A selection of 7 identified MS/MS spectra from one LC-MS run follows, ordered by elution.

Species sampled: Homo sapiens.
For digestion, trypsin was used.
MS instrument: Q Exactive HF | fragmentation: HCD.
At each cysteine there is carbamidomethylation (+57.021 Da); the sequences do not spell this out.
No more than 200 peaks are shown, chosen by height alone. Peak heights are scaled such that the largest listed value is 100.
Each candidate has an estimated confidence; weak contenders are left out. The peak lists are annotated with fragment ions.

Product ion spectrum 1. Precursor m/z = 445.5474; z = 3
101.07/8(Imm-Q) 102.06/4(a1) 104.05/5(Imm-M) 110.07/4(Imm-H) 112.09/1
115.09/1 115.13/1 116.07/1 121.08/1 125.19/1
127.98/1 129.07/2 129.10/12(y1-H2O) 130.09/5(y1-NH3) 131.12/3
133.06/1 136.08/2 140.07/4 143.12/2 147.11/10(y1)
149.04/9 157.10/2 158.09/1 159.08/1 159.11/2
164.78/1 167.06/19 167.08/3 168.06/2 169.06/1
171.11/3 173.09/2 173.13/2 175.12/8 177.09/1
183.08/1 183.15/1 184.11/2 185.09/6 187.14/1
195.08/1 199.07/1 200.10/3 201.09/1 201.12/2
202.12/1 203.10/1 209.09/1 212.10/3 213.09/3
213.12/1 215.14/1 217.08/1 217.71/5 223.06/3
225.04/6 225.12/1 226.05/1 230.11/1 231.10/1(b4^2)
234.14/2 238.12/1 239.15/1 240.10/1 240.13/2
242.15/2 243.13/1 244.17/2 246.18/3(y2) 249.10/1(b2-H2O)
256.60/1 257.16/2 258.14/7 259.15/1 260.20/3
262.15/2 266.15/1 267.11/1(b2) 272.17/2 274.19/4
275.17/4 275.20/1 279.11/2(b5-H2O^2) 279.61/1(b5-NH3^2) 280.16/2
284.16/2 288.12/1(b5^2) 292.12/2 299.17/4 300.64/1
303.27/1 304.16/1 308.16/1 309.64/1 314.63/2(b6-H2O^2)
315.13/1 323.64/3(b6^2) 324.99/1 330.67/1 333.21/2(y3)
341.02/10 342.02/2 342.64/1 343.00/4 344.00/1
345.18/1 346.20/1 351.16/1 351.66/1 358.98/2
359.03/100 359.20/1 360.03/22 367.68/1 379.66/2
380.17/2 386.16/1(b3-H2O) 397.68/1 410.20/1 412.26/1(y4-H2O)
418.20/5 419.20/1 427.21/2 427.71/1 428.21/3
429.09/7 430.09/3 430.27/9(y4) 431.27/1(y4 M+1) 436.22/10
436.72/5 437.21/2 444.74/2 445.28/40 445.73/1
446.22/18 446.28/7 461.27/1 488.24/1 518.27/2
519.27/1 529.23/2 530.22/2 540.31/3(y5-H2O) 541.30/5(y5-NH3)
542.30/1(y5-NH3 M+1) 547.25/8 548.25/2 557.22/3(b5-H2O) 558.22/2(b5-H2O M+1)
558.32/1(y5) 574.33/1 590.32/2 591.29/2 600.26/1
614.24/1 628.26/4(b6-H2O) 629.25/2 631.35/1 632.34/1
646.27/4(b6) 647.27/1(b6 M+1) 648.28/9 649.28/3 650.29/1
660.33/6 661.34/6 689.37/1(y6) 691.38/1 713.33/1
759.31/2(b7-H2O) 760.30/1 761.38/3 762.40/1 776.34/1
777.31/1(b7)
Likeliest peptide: EHHGNAMQPSVK
Certainty: high
Precursor mass error: +0.5 ppm; Neutral mass: 1333.620 Da; Residues the ladder does not order: E1-H2, H3-G4
Likely also present: QTLENER/2 at m/z 445.22, with 175.12 -> y1, 230.11 -> b2, 304.16 -> y2, 418.20 -> y3, 547.25 -> y4, 660.33 -> y5, 761.38 -> y6

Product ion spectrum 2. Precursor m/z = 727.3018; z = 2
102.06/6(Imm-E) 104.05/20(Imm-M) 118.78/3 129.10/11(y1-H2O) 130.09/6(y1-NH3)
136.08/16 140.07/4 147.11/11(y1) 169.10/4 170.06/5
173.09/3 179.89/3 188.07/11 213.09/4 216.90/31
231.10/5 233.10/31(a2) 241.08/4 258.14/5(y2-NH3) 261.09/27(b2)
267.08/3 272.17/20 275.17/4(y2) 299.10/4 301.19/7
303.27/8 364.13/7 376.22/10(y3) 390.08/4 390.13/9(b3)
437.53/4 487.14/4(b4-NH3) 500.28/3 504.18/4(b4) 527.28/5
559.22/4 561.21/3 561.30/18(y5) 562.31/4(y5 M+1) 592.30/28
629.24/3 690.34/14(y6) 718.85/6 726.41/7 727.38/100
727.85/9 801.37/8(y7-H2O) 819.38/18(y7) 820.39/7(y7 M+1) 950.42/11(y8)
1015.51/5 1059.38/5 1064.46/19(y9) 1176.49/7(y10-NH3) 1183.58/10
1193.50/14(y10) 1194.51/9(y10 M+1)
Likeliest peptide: MEENMEEGQTQK
Certainty: high
Precursor mass error: +2.0 ppm; Neutral mass: 1452.589 Da; Residues the ladder does not order: M1-E2, G8-Q9

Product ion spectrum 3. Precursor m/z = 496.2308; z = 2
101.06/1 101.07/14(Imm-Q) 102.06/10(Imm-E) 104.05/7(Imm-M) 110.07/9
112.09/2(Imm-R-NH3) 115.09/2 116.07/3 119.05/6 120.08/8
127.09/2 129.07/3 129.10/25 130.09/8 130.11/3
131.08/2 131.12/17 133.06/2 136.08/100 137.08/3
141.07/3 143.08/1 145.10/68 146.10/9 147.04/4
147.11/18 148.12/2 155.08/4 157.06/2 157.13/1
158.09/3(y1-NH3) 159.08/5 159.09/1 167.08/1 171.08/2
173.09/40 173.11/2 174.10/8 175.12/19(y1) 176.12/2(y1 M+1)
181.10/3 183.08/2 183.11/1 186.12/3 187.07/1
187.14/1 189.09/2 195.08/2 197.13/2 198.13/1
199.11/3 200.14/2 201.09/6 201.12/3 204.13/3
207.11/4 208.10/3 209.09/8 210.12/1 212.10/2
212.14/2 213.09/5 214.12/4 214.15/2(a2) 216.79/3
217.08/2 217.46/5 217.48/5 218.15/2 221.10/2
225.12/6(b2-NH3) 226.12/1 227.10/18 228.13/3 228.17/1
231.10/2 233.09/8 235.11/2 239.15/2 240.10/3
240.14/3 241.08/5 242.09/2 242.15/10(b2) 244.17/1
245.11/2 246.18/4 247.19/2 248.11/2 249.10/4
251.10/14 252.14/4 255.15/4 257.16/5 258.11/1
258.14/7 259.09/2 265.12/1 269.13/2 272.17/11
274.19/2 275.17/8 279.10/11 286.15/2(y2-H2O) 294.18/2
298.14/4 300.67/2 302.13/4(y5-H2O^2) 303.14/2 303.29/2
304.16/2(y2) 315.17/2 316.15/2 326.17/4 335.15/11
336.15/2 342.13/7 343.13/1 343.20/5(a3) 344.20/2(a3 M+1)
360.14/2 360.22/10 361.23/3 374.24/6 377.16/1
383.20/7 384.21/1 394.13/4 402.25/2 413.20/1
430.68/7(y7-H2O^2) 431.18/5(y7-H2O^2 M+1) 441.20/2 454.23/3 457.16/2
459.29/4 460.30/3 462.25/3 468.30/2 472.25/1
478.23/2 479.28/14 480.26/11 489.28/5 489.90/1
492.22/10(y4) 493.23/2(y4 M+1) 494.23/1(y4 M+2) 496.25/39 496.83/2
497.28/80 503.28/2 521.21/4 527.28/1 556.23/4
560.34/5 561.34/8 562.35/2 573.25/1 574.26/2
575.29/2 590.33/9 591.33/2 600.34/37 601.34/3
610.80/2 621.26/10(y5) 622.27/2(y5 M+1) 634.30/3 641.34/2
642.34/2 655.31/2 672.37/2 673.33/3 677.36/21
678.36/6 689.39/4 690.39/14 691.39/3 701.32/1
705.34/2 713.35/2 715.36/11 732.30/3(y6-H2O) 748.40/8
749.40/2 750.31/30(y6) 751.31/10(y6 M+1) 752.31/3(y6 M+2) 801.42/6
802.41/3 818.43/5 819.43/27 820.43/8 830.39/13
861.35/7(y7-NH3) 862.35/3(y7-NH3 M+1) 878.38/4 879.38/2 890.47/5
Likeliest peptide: LQEEGMER
Certainty: fairly high
Precursor mass error: +3.0 ppm; Neutral mass: 990.447 Da; Residues the ladder does not order: L1-Q2, G5-M6
Likely also present: YDDPEVQK/2 at m/z 497.23, with 147.11 -> y1, 275.17 -> y2, 279.10 -> b2, 374.24 -> y3, 394.13 -> b3, 503.28 -> y4, 600.34 -> y5, 715.36 -> y6, 830.39 -> y7

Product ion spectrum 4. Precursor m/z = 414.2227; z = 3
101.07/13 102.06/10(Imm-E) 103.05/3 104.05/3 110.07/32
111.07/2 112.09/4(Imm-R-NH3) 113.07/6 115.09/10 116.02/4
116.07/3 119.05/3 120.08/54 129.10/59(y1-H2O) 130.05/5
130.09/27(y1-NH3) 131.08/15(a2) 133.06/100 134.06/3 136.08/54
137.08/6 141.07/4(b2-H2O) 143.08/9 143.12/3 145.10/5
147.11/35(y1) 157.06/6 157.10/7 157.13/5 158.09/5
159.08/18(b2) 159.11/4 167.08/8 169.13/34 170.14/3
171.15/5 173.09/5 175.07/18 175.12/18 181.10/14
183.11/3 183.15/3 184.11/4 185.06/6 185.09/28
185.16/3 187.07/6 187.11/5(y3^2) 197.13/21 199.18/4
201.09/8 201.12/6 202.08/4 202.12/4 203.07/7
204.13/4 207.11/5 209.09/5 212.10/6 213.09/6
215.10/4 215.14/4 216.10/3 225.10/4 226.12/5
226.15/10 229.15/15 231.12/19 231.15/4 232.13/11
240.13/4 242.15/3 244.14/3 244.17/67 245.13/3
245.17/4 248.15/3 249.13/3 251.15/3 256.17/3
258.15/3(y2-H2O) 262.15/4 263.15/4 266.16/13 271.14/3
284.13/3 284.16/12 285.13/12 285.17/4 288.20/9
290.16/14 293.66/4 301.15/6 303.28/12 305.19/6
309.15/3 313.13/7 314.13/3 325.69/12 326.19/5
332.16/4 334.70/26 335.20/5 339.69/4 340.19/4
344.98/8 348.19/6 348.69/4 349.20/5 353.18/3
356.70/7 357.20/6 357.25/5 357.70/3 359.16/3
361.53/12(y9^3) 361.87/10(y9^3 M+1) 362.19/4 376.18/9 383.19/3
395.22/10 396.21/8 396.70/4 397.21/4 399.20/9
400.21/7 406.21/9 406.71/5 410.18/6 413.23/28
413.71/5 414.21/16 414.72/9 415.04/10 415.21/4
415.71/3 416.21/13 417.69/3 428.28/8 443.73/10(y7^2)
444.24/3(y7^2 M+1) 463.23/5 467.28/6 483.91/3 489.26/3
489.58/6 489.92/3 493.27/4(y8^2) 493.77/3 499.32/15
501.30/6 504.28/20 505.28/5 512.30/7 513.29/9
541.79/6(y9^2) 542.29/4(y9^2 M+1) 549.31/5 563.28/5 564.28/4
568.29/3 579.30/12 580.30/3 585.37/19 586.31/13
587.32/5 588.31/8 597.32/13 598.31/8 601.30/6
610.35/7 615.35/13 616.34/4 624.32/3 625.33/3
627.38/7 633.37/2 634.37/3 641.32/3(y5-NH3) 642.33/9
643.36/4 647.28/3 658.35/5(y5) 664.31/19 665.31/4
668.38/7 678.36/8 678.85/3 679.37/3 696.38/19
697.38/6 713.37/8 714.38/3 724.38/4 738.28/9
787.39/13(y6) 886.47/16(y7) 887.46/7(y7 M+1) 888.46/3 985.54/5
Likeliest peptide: ASPVVEERPEK
Certainty: fairly high
Precursor mass error: +0.3 ppm; Neutral mass: 1239.646 Da; Residues the ladder does not order: A1-S2, E7-R8, P9-E10

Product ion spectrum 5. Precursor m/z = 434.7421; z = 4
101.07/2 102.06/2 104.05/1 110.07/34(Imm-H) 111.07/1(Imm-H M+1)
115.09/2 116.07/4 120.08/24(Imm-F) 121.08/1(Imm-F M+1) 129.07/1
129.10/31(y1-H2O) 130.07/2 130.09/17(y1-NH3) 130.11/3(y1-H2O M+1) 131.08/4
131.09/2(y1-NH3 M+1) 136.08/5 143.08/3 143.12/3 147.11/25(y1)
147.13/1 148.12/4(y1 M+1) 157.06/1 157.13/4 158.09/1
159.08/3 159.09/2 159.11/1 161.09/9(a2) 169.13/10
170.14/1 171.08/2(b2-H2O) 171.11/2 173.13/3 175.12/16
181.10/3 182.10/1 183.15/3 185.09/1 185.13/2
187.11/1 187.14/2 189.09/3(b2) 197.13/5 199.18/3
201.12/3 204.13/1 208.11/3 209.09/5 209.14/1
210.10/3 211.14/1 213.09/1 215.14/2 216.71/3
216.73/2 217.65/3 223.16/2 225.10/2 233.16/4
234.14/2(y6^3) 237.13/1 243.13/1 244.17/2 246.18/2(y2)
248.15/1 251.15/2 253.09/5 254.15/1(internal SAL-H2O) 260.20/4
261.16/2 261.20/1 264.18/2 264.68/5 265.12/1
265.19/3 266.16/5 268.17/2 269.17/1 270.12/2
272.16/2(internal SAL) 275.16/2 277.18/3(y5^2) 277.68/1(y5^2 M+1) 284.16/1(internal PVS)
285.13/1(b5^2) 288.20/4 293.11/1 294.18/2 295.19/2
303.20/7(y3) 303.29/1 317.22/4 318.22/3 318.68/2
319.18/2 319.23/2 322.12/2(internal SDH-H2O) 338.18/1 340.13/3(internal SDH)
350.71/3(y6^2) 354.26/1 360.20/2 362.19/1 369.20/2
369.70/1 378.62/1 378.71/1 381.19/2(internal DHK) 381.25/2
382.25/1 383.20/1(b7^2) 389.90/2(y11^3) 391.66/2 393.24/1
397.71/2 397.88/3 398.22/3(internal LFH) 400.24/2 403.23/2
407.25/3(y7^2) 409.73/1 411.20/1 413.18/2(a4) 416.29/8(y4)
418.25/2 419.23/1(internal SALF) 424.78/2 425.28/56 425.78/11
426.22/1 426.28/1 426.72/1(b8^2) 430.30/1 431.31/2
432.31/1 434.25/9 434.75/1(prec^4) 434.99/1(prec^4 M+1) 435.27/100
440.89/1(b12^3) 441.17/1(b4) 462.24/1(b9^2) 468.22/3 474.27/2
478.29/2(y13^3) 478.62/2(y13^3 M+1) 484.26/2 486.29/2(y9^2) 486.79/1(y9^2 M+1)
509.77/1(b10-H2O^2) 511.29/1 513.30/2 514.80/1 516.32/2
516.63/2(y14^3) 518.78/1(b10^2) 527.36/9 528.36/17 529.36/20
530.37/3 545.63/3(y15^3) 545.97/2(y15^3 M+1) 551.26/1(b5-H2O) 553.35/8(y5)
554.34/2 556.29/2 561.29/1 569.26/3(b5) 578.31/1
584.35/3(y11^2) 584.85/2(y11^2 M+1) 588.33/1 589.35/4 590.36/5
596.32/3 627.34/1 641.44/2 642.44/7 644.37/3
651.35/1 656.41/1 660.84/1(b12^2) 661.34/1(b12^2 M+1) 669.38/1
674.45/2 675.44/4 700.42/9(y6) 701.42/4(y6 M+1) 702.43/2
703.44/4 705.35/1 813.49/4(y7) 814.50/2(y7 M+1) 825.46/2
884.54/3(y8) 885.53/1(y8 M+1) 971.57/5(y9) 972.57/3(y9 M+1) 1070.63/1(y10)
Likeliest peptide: TSDHKPVSALFHIGVK
Certainty: high
Precursor mass error: -1.4 ppm; Neutral mass: 1734.939 Da; Residues the ladder does not order: none

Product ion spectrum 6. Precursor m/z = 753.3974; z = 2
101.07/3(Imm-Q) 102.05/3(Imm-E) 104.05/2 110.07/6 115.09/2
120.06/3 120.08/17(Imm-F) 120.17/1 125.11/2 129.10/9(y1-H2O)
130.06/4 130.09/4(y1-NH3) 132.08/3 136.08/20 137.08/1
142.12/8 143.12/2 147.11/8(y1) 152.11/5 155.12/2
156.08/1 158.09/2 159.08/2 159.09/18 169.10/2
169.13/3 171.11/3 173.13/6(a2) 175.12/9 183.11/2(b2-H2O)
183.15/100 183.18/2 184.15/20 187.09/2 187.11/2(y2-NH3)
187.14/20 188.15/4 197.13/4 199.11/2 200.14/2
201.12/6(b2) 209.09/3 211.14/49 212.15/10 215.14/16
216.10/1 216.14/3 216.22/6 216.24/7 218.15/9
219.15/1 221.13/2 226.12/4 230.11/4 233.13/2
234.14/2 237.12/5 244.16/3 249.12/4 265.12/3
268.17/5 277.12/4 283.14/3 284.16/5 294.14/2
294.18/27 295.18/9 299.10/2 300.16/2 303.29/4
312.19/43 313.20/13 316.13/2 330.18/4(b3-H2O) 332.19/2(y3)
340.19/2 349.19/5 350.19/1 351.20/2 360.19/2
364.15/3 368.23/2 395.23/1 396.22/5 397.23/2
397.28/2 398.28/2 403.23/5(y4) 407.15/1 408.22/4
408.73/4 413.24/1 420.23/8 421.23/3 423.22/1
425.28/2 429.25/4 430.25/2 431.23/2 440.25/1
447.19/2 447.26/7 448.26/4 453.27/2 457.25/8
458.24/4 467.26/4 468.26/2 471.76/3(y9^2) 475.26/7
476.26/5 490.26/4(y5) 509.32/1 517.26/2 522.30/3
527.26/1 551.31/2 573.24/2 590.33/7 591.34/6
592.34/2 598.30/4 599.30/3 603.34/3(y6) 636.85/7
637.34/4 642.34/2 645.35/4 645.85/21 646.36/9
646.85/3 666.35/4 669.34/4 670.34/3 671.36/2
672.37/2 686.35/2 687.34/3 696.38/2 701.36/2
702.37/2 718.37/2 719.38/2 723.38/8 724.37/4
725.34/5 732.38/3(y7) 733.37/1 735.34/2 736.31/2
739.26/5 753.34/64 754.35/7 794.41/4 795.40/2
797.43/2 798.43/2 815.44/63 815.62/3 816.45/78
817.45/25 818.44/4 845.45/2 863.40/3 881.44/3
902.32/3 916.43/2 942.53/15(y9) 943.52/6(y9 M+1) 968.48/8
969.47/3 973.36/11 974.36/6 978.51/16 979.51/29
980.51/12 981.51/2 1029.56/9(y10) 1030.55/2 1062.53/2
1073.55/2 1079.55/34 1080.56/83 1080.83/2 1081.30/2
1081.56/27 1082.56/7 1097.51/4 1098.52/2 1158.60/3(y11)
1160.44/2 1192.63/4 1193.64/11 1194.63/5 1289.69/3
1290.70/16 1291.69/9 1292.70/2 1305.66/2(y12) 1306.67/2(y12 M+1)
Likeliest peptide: VTFESPLELSAQGK
Certainty: fairly high
Precursor mass error: +1.9 ppm; Neutral mass: 1504.780 Da; Residues the ladder does not order: V1-T2, P6-L7, Q12-G13

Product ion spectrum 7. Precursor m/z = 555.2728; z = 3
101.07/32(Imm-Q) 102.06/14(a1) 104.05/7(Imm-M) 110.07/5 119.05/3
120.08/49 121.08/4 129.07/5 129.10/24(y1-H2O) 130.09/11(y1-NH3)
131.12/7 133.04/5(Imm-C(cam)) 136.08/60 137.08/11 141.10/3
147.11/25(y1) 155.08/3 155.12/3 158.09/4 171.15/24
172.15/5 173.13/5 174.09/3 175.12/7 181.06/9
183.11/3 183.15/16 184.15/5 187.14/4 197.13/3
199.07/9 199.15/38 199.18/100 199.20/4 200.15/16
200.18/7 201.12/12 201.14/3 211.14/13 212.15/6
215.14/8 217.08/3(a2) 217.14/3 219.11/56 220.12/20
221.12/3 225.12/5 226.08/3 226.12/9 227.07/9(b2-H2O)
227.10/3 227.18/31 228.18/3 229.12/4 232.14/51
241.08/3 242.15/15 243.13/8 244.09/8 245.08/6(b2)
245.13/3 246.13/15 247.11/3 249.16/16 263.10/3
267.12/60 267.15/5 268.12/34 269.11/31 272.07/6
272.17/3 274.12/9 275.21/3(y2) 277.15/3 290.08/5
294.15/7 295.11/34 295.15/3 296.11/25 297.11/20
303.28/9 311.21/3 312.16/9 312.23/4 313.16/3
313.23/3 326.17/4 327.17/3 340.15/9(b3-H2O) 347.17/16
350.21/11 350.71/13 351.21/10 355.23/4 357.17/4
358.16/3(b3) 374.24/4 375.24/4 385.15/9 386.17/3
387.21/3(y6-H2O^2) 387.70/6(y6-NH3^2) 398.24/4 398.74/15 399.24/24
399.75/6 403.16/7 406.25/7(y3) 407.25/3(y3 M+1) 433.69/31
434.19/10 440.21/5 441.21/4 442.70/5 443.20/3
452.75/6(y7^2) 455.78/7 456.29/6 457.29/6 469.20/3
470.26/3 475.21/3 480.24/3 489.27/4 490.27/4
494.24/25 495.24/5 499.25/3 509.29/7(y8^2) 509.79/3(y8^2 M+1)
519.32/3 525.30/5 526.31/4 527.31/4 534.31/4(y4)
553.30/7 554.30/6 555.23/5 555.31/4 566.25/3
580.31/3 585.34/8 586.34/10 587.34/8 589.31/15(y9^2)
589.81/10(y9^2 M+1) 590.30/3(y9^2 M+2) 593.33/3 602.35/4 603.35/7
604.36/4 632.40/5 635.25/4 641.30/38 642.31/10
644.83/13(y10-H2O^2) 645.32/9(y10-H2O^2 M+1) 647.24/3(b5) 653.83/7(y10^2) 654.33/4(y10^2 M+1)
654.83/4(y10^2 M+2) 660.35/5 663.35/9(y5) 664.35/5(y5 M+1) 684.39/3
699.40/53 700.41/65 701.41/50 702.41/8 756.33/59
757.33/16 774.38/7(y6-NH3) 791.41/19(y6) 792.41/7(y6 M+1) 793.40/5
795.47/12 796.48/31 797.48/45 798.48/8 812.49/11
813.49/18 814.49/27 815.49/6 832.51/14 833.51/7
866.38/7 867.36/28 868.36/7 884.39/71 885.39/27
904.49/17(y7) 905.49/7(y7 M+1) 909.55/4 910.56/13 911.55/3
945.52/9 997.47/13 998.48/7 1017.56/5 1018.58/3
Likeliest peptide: EDLECLIQEQMKK
Certainty: fairly high
Precursor mass error: +0.5 ppm; Neutral mass: 1662.797 Da; Residues the ladder does not order: E1-D2
Likely also present: YMLPLDNLK/2 at m/z 553.80, with 295.11 -> b2, 374.24 -> y3, 489.27 -> y4, 602.35 -> y5, 699.40 -> y6, 812.49 -> y7